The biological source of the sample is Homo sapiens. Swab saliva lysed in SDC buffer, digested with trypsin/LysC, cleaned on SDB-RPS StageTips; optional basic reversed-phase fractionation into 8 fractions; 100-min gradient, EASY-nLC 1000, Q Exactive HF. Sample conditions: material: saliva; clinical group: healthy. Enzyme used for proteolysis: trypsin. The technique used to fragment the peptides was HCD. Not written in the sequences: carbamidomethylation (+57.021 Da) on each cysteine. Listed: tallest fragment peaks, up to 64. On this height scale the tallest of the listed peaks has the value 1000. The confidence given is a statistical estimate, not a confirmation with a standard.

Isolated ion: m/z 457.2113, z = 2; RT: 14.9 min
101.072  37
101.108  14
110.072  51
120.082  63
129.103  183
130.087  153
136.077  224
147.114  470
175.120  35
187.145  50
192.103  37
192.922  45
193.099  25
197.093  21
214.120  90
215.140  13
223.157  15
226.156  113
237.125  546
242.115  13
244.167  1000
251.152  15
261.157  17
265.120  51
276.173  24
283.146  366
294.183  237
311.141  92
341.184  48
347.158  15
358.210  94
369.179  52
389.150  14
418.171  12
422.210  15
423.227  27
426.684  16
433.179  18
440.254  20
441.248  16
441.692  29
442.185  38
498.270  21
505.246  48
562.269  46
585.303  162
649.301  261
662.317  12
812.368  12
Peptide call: TYSGPM[Oxidation]NK
Certainty: fairly high
Mods: oxidation on M6
Elemental formula: C38H60N10O14S
Theoretical neutral mass: 912.4011 Da
Precursor mass error: +7.6 ppm
What each peak is:
101.108,imm K
129.103,y1-H2O
130.087,y1-NH3
136.077,imm Y
147.114,y1
237.125,a2
242.115,int SGP
261.157,y2
265.120,b2
389.150,int SGPM[Oxidation]
441.248,y4-CH4SO
498.270,y5-CH4SO
505.246,y4
562.269,y5
585.303,y6-CH4SO
649.301,y6
812.368,y7